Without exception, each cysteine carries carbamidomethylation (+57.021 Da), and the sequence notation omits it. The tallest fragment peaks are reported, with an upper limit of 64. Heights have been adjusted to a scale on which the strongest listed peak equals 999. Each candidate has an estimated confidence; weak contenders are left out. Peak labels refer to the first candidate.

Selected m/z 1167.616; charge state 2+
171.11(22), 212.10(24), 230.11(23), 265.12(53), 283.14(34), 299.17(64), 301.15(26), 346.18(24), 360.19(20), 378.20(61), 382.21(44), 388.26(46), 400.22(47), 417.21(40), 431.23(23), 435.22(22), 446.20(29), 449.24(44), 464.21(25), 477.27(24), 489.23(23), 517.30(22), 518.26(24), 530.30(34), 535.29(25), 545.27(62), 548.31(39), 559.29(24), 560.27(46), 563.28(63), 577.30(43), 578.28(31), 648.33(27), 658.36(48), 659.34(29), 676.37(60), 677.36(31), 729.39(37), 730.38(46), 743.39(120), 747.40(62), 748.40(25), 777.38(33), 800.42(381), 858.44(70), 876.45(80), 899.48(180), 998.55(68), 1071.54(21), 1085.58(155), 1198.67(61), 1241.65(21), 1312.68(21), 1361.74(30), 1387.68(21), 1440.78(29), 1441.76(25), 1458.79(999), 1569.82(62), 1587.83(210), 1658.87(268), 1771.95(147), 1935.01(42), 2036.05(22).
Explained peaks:
m/z 171.11: b2
m/z 212.10: int(QT-H2O)
m/z 230.11: int(QT)
m/z 265.12: int(TY)
m/z 283.14: int(AQT-H2O)
m/z 299.17: b3
m/z 301.15: int(AQT)
m/z 360.19: int(TYL-H2O)
m/z 378.20: int(TYL)
m/z 382.21: b4-H2O
m/z 388.26: y4
m/z 400.22: b4
m/z 449.24: int(TYLA)
m/z 464.21: int(AQTY)
m/z 517.30: y5
m/z 535.29: a5
m/z 545.27: b5-H2O
m/z 563.28: b5
m/z 658.36: b6-H2O
m/z 659.34: b6-NH3
m/z 676.37: b6
m/z 729.39: b7-H2O
m/z 730.38: b7-NH3
m/z 743.39: y7
m/z 747.40: b7
m/z 800.42: y8
m/z 858.44: b8-H2O
m/z 876.45: b8
m/z 899.48: y9
m/z 998.55: y10
m/z 1085.58: y11
m/z 1198.67: y12
m/z 1361.74: y13
m/z 1440.78: y14-H2O
m/z 1441.76: y14-NH3
m/z 1458.79: y14
m/z 1569.82: y15-H2O
m/z 1587.83: y15
m/z 1658.87: y16
m/z 1771.95: y17
m/z 1935.01: y18
m/z 2036.05: y19
Rank 1: VAQTYLAEPYLSVVGPEEGLAK
Est. probability: 99%
Monoisotopic mass: 2333.2155 Da
Intensity explained: 86%
Bond coverage: 16 of 21
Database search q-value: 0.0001
Protein's organism: Synechocystis sp.

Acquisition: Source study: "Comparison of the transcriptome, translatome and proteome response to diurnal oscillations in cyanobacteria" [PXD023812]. This sample is of Synechocystis sp. PCC 6803 substr. GT-I origin. Sample details: strain: PCC 6803 substrain GT-I; material: cells; medium: BG-11; setting: turbidostat photobioreactor, artificial day-night light regime, 7% CO2. The protease used was trypsin. Precursors were fragmented using HCD; instrument: Q Exactive HF.